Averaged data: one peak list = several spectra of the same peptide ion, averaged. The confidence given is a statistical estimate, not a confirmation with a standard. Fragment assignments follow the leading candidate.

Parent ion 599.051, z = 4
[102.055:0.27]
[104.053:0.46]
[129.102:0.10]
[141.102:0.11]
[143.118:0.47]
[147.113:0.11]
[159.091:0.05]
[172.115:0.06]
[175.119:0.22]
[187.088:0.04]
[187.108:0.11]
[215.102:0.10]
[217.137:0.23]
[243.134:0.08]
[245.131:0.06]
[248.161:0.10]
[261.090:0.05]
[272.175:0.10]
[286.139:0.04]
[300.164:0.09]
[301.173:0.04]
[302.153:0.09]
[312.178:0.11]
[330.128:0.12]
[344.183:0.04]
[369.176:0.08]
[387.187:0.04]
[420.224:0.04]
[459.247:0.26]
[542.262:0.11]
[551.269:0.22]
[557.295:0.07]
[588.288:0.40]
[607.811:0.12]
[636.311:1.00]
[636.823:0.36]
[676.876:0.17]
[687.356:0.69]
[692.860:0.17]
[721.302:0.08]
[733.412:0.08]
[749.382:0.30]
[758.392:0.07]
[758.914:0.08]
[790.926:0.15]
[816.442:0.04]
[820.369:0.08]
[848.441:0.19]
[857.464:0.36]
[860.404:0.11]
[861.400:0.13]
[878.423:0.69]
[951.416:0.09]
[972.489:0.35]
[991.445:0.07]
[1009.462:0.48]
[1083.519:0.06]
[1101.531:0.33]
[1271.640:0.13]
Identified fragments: y1 = 175.12 | y2 = 312.18 | y3 = 459.25 | y4 = 588.29 | y5 = 687.36 | y5++ = 344.18 | y7 = 857.46 | y8 = 972.49 | y9 = 1101.53 | y9++ = 551.27 | y10++ = 607.81 | y11 = 1271.64 | y12++ = 692.86 | y13++ = 758.39 | b4 = 420.22 | b7 = 749.38 | b8 = 878.42 | b9 = 1009.46 | y9-H2O = 1083.52 | y9-H2O++ = 542.26 | b8-NH3 = 861.40 | b9-H2O = 991.45 | internal MI-CO = 217.14 | internal IE = 243.13 | internal MI = 245.13 | internal EM = 261.09 | internal DGI = 286.14 | internal MIG = 302.15 | immonium E = 102.06 | immonium M = 104.05
Proposed peptide: KGYATDIEMIGIEDGIVEFHR
Certainty: 99%
Lower-ranked matches: n/a
Mods: none | Formula: C106H165N27O34S | Monoisotopic mass: 2392.1733 Da | Matched intensity: 61% | Cleavages seen: 14 of 20 | From protein: Metal-binding protein ZinT (zinT, P76344) | Protein's organism: Escherichia coli | Stretches of unproven order: K1-A4, T5-I7, G15-I16

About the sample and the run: Sample: Escherichia coli. Spectra were acquired by HCD fragmentation.